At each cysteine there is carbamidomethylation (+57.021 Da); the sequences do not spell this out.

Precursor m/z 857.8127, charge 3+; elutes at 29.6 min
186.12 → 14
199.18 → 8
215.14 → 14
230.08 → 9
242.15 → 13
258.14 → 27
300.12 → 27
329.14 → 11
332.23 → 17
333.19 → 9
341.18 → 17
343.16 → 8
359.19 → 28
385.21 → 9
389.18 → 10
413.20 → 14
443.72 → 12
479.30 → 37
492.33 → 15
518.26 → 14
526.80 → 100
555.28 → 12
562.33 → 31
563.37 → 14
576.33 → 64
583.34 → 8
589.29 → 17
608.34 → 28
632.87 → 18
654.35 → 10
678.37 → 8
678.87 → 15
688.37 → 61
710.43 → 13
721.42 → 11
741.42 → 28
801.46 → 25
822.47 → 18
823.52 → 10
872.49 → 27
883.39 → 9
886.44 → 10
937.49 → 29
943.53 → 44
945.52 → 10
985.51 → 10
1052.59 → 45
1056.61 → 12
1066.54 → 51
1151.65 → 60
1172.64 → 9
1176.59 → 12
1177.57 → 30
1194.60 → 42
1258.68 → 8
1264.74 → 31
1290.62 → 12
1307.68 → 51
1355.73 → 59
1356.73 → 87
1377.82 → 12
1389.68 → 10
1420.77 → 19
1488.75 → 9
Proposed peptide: KLLHAFINDVILQEDTIEFGKK
Estimated probability: 99%
Other contenders: none in contention
Calculated monoisotopic mass: 2570.4108 Da; Bond coverage: 15 of 21; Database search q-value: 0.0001; Organism: Acetivibrio thermocellus; Residues whose order the peaks leave open: K1-H4, N8-D9, G20-K22
Peak annotations:
186.12 → 14 GK internal
199.18 → 8 ?
215.14 → 14 TI internal
230.08 → 9 ND internal
242.15 → 13 LQ internal
258.14 → 27 ?
300.12 → 27 ?
329.14 → 11 NDV internal
332.23 → 17 y3
333.19 → 9 FGK internal
341.18 → 17 ?
343.16 → 8 IND internal
359.19 → 28 ?
385.21 → 9 ?
389.18 → 10 ?
413.20 → 14 ?
443.72 → 12 ?
479.30 → 37 y4
492.33 → 15 b4
518.26 → 14 ?
526.80 → 100 b9^2
555.28 → 12 ?
562.33 → 31 ?
563.37 → 14 b5
576.33 → 64 b10^2
583.34 → 8 ?
589.29 → 17 y10-17^2
608.34 → 28 y5
632.87 → 18 b11^2
654.35 → 10 y11^2
678.37 → 8 ?
678.87 → 15 ?
688.37 → 61 ?
710.43 → 13 b6
721.42 → 11 y6
741.42 → 28 ?
801.46 → 25 ?
822.47 → 18 y7
823.52 → 10 b7
872.49 → 27 ?
883.39 → 9 ?
886.44 → 10 ?
937.49 → 29 y8
943.53 → 44 ?
945.52 → 10 ?
985.51 → 10 ?
1052.59 → 45 b9
1056.61 → 12 ?
1066.54 → 51 y9
1151.65 → 60 b10
1172.64 → 9 ?
1176.59 → 12 y10-18
1177.57 → 30 y10-17
1194.60 → 42 y10
1258.68 → 8 ?
1264.74 → 31 b11
1290.62 → 12 ?
1307.68 → 51 y11
1355.73 → 59 ?
1356.73 → 87 ?
1377.82 → 12 b12
1389.68 → 10 ?
1420.77 → 19 y12
1488.75 → 9 ?

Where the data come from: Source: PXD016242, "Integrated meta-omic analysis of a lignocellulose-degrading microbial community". The sample: organism: SEM1b microbial consortium (Ruminiclostridium thermocellum, Coprothermobacter proteolyticus, Methanothermobacter thermautotrophicus and others); material: cells from culture; medium: spruce cellulose medium; time: 18 h. Protease: trypsin. Note that the data were acquired on Q Exactive with HCD fragmentation.